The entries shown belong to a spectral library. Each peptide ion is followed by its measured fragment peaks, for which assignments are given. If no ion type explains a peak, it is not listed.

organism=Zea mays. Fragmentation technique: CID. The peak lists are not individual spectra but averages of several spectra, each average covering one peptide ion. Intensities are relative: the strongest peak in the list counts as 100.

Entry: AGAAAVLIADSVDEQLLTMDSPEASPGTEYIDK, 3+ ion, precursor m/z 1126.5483
[262.135,17.7] y2;[342.171,20.0] b5;[441.233,36.2] b6;[538.279,12.8] y4;[554.323,43.1] b7;[639.399,13.0] a8;[653.804,18.3] y12(2+);[667.313,14.9] y5;
[667.397,41.4] b8;[697.315,22.9] y13(2+);[710.436,7.0] a9;[738.439,35.4] b9;[820.342,16.4] y15(2+);[922.438,100.0] y8;[927.415,20.6] y17(2+);[983.972,15.7] y18(2+);
[1009.472,35.4] y9;[1080.499,21.3] y10;[1120.862,14.2] p-NH3(3+);[1306.598,27.8] y12;[1347.097,15.2] y25-H2O(2+);[1356.089,20.2] y25(2+);[1393.629,8.9] y13;[1412.658,18.1] y26(2+);
[1508.653,18.3] y14
Confidence: 99%

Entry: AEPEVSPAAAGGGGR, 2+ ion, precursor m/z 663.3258
[326.165,12.6] internal PEV;[403.198,4.1] y5;[474.234,6.1] y6;[526.244,9.0] b5;[554.275,6.5] y13-H2O(2+);[563.277,100.0] y13(2+);[613.273,7.1] b6;[616.302,3.5] y8;
[713.357,60.1] y9;[800.388,61.0] y10;[899.452,25.7] y11;[1028.501,6.2] y12;[1125.548,9.2] y13
Confidence: 99%

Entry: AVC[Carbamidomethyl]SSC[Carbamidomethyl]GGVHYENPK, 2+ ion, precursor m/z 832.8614
[244.161,8.5] y2;[487.189,9.0] b5-H2O;[487.244,17.3] y4;[650.308,22.0] y5;[747.799,100.0] y13(2+);[779.268,10.2] b8;[787.362,38.8] y6;[824.340,15.1] p-NH3(2+);
[878.336,10.4] b9;[879.351,9.2] b9 M+1;[943.448,10.9] y8;[1000.473,13.8] y9;[1001.469,15.0] y9 M+1;[1015.398,15.5] b10;[1160.500,15.2] y10;[1178.457,6.5] b11;
[1247.528,16.4] y11;[1307.497,4.8] b12;[1334.560,19.0] y12;[1421.542,8.1] b13
Confidence: 99%

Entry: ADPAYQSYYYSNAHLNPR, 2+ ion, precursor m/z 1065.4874
[355.152,55.0] b4;[386.212,36.2] y3;[460.210,42.7] internal PAYQ;[499.290,25.9] y4;[518.219,39.1] b5;[636.353,94.5] y5;[646.273,52.6] b6;[707.382,26.4] y6;
[821.428,23.0] y7;[908.453,36.3] y8;[972.438,100.0] y16(2+);[1071.516,42.8] y9;[1234.578,13.8] y10
Confidence: 99%

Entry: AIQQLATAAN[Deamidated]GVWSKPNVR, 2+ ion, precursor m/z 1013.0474
[441.237,61.7] b4;[485.272,54.0] y4;[554.317,98.0] b5;[597.369,30.0] a6;[625.359,49.9] b6;[726.408,29.3] b7;[779.421,40.4] b8-H2O;[797.451,20.9] b8;
[868.482,34.9] b9;[886.471,45.3] y7;[920.979,32.4] y17(2+);[1042.561,100.0] y9;[1043.579,61.3] y9 M+1;[1139.595,32.6] b12;[1299.668,34.3] y12;[1471.752,37.2] y14
Confidence: 99%